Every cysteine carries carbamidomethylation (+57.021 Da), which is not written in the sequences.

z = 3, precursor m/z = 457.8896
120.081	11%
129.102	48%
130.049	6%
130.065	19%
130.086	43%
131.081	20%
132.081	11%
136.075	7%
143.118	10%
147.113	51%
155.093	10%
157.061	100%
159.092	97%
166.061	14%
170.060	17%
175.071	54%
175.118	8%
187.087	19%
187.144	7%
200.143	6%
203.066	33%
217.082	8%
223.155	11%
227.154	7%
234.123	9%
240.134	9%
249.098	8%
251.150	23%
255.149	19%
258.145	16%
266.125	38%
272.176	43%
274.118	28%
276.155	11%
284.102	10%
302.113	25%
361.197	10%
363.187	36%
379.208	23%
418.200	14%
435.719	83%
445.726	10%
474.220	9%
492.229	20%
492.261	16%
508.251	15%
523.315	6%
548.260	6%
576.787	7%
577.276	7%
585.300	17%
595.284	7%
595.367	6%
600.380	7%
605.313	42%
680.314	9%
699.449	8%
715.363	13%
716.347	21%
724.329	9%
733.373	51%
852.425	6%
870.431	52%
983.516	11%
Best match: SDWIHQLESEK
Confidence: 99%
Calculated monoisotopic mass: 1370.6466 Da
Precursor error: +0.2 ppm
Intensity explained: 66%
Backbone bonds with an ion: 9 of 10
Protein: Troponin T, slow skeletal muscle (TNNT1, P13805)
Position in protein: 227-237
Identified fragments: W immonium (159.092), y7(2+) (435.719), a2 (175.071), y7 (870.431), y1 (147.113), y6 (733.373), y1-H2O (129.102), y1-NH3 (130.086), y5 (605.313), int(HQ) (266.125), y3 (363.187), b2 (203.066), int(DW-CO) (274.118), int(DW) (302.113), int(IH) (251.150), int(IHQ) (379.208), y6-NH3 (716.347), y4 (492.229), y9(2+) (585.300), y8(2+) (492.261), y2-H2O (258.145), int(HQLE) (508.251), y6-H2O (715.363), y2 (276.155), y8 (983.516), int(IH-CO) (223.155), y4-H2O (474.220), int(ES) (217.082), y9-NH3(2+) (576.787), y7-H2O (852.425)

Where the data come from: Organism(s): Homo sapiens. Conditions of this sample: clinical group: histologically normal; time: adult; material: esophagus; extract: basic reversed-phase peptide fractionation; method: basic reversed-phase fractionation, LTQ Orbitrap Elite; fraction: 16. Which fragmentation method? HCD.